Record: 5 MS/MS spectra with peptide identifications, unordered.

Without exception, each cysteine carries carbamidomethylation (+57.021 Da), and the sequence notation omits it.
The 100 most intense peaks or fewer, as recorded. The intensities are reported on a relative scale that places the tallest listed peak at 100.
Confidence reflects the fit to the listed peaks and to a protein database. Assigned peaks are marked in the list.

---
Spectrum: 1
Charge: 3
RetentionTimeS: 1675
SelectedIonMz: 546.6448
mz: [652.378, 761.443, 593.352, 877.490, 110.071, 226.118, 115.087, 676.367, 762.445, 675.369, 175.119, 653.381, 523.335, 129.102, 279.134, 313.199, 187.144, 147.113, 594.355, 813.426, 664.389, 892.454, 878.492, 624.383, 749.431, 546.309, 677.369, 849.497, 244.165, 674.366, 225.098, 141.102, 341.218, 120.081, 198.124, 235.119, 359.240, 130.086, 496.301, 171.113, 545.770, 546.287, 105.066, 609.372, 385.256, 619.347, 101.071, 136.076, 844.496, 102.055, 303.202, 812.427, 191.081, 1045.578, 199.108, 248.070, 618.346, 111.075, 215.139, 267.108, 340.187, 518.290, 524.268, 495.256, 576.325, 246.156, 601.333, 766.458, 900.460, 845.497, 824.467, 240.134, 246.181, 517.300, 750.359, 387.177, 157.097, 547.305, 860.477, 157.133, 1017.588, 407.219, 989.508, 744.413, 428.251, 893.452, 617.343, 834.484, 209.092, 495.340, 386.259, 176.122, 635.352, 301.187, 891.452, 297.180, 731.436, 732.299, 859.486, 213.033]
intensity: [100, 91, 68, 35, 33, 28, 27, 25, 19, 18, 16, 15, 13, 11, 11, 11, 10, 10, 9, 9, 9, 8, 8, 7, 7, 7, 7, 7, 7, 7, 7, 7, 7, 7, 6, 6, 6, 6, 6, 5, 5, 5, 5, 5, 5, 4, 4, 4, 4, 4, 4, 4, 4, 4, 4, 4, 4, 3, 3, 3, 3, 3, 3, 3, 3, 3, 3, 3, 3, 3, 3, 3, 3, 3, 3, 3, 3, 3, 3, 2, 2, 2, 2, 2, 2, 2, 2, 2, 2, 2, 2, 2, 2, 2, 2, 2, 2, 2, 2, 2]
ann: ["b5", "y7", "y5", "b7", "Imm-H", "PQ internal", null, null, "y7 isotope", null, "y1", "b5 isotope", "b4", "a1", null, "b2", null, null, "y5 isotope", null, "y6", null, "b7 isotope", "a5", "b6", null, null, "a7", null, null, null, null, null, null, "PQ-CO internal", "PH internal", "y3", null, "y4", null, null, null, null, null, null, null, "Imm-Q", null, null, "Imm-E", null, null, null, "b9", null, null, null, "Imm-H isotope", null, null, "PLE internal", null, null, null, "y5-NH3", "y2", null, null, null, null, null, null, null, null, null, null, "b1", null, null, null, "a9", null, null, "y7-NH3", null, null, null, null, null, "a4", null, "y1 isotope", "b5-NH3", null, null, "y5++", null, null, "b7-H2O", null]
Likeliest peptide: (+43.01)-IRPLEPQPAPHLAR
Certainty: 0.99
Chemical formula: C73H120N24O19
Mass error: -2.2 ppm

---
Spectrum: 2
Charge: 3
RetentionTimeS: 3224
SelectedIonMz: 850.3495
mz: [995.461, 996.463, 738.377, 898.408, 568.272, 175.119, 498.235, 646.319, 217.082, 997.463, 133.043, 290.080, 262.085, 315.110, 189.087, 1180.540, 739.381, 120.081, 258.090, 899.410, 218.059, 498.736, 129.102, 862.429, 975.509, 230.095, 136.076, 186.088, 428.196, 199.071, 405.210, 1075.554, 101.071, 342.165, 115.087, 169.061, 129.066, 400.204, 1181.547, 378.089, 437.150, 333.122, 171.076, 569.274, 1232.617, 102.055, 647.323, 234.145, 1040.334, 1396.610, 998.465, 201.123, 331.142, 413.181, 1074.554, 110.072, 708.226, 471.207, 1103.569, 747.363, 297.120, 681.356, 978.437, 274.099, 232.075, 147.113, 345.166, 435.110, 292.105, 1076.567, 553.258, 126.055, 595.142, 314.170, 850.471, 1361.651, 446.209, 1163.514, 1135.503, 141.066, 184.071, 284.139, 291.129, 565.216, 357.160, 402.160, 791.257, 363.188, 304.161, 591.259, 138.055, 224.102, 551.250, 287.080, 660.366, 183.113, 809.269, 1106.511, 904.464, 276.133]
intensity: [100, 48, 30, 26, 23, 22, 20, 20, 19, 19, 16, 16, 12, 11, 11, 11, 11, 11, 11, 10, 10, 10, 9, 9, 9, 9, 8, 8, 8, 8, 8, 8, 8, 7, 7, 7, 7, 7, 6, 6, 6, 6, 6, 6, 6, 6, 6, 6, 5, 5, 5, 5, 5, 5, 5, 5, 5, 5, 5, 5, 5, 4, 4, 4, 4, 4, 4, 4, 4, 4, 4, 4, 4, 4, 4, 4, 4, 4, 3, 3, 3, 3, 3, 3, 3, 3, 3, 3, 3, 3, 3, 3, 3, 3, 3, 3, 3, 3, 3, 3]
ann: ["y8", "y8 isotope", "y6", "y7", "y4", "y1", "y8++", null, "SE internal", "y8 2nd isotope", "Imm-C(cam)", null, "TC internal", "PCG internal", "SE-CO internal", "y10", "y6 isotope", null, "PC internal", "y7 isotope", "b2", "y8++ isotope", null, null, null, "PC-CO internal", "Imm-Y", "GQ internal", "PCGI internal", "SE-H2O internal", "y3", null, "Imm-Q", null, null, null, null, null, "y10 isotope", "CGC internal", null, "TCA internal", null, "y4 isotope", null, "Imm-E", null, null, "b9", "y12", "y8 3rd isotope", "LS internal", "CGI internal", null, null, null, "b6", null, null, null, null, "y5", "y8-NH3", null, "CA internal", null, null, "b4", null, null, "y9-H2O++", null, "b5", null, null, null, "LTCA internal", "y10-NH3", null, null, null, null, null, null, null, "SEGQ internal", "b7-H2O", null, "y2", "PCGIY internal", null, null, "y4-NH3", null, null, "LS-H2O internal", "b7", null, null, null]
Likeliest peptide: GCGCCLTCALSEGQPCGIYTER
Certainty: 0.99
Chemical formula: C100H161N31O37S5
Mass error: -0.3 ppm

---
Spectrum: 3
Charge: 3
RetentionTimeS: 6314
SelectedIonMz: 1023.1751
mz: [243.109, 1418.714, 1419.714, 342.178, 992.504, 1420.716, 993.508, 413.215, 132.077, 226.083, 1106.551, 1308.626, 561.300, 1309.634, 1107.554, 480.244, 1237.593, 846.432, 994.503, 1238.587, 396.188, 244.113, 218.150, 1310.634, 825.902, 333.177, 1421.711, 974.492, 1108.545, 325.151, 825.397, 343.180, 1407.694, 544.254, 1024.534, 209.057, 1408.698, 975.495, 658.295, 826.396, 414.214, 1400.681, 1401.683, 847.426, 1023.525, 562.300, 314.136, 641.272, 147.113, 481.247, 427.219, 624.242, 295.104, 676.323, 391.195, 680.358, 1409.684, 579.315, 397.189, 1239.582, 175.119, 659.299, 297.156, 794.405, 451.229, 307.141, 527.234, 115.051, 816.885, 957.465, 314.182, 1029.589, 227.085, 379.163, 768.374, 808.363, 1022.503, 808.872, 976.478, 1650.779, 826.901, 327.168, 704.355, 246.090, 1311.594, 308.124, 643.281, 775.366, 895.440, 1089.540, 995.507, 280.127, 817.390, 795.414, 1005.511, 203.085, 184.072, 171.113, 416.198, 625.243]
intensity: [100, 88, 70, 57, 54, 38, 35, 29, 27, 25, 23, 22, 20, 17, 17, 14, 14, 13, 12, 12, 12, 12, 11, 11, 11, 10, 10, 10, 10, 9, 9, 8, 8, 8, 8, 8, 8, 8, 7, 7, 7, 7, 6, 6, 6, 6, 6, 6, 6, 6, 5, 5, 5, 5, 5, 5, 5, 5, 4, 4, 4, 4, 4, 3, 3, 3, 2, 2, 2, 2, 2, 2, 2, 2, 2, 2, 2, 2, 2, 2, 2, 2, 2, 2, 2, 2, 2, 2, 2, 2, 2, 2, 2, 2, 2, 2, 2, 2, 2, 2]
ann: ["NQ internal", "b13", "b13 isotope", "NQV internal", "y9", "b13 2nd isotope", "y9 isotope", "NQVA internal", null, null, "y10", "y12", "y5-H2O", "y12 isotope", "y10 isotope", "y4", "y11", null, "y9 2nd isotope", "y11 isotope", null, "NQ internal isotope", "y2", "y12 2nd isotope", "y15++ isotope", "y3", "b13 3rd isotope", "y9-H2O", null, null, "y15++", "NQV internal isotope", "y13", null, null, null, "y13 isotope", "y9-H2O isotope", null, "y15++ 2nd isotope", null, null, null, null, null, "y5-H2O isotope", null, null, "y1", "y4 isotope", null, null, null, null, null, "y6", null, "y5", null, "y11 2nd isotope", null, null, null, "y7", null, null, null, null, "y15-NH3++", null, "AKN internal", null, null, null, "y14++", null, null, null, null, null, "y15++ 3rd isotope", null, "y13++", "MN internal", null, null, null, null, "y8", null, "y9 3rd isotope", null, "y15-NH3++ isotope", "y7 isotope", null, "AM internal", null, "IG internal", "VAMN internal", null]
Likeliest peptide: FTDTERLIGDAAKNQVAMNPTNTVFDAK
Certainty: 0.99
Chemical formula: C132H211N37O45S
Mass error: -1.5 ppm

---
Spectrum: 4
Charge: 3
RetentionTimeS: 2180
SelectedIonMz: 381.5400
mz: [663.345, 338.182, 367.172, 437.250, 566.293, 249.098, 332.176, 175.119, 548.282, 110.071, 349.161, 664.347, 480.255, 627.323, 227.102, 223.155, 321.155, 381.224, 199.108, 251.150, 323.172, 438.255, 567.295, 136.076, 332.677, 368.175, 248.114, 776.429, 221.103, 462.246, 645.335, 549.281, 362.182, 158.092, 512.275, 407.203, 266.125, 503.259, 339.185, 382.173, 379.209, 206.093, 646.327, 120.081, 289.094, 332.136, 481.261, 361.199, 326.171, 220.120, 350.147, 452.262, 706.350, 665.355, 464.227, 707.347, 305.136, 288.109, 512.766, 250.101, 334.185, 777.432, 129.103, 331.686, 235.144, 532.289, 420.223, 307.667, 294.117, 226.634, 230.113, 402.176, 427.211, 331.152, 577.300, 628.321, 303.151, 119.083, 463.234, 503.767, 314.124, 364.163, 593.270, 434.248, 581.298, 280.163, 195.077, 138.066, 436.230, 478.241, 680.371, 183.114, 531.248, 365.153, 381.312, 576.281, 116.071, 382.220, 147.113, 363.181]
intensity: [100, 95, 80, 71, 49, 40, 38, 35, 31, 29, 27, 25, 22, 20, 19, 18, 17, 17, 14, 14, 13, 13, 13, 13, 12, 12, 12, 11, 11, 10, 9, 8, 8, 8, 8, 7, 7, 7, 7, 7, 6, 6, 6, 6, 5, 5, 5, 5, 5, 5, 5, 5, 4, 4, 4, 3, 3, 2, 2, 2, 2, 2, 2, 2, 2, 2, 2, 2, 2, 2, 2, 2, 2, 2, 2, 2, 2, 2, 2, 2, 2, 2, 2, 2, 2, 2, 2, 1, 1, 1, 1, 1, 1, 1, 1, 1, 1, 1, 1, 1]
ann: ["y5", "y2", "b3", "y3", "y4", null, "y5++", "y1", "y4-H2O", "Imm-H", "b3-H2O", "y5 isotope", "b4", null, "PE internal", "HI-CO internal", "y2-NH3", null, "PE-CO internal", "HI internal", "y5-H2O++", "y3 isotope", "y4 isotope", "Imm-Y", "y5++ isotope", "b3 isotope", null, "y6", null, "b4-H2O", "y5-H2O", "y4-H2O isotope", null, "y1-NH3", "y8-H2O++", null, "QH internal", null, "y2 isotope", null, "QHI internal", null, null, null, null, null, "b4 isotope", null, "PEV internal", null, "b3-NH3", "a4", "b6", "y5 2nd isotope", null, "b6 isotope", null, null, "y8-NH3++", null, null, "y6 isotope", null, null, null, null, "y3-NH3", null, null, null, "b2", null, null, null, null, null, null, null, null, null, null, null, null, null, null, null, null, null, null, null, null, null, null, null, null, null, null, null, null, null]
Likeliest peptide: TQHIPEVYR
Certainty: 0.90
Chemical formula: C51H79N15O15
Mass error: +8.9 ppm

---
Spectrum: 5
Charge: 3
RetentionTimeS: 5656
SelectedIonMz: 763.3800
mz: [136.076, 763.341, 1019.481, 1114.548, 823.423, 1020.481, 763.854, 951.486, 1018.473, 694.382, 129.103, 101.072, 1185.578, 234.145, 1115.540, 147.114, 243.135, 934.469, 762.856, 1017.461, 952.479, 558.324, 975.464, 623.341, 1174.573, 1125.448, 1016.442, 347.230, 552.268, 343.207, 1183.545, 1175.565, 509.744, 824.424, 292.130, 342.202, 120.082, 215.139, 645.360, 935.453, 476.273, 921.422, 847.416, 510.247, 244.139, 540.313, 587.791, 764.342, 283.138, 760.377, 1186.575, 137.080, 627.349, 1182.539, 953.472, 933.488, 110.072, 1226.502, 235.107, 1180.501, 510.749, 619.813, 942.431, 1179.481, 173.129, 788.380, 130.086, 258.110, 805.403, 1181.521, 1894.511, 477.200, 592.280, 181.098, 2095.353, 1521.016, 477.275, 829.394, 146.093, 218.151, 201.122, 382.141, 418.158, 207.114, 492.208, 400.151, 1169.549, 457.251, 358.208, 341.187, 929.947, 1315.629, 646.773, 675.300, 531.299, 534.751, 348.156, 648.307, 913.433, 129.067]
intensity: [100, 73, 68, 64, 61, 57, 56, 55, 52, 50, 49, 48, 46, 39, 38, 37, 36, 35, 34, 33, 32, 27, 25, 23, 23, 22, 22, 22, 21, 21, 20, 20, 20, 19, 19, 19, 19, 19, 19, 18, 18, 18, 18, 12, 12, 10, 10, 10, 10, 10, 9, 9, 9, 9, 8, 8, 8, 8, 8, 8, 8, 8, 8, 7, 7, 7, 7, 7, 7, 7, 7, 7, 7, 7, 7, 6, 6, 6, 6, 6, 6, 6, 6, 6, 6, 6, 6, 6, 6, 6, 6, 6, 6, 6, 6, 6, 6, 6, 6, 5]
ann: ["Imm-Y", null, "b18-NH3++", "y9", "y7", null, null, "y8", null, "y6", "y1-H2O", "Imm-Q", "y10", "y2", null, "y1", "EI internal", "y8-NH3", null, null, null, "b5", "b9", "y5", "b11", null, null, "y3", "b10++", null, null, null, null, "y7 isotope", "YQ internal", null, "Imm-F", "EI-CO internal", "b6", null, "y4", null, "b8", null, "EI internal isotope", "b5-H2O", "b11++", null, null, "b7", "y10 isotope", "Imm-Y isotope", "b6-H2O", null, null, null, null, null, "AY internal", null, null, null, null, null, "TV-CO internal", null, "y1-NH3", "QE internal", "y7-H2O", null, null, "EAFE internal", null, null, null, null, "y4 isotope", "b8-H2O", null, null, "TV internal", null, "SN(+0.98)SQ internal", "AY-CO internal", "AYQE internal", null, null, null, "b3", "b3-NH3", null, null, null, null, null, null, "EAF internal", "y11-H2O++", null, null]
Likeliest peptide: KQTTVSN(+0.98)SQQAYQEAFEISK
Certainty: 0.90
Chemical formula: C98H154N26O37
Mass error: +9.3 ppm

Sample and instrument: Sample: Homo sapiens. Fragmentation type: HCD.